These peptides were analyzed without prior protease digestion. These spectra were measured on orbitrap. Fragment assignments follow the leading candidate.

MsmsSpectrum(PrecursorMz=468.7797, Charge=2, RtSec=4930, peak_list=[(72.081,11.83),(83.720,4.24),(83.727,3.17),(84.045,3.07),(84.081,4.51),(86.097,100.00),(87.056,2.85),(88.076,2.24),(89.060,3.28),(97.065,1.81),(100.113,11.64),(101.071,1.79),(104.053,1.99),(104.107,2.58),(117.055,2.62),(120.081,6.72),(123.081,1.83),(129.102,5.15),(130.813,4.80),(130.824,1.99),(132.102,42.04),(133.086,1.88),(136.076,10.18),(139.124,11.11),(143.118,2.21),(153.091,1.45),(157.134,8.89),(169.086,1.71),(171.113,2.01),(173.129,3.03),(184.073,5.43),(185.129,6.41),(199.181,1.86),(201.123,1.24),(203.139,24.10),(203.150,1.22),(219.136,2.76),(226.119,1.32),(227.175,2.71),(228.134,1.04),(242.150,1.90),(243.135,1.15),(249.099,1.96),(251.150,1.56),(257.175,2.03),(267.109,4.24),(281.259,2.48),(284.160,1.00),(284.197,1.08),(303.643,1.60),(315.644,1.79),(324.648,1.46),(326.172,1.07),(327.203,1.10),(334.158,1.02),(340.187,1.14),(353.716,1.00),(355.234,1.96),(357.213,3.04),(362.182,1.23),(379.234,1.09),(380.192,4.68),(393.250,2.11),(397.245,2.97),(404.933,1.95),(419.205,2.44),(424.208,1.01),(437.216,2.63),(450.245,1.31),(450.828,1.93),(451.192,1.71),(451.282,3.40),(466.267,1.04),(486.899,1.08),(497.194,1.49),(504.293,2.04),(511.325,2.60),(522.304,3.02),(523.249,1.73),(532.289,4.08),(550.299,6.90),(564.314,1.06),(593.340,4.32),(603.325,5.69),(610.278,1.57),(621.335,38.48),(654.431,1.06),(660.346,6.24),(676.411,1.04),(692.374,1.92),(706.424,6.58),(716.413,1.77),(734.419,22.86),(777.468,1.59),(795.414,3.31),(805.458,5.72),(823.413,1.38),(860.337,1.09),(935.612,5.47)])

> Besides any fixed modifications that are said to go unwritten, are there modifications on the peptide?
Nope.

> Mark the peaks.
132.102 y1; 203.139 y2; 267.109 b2; 380.192 b3; 437.216 b4; 550.299 b5; 621.335 b6; 734.419 b7; 805.458 b8; 185.129 y2-H2O; 249.099 b2-H2O; 362.182 b3-H2O; 419.205 b4-H2O; 532.289 b5-H2O; 603.325 b6-H2O; 716.413 b7-H2O; 522.304 a5; 593.340 a6; 706.424 a7; 777.468 a8; 143.118 internal LG-CO; 171.113 internal LG; 242.150 internal GLA; 251.150 internal HL; 284.197 internal LGL; 355.234 internal LGLA; 84.045 imm E-H2O; 86.097 imm L/I

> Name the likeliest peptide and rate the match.
EHLGLALAL
Conf.: 0.99

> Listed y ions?
y1 and y2.

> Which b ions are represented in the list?
b2, b3, b4, b5, b6, b7 and b8.

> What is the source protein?
GTP-binding protein 1 (GTPBP1, O00178), residues 291 to 299 (other genes whose proteins hold it: 1).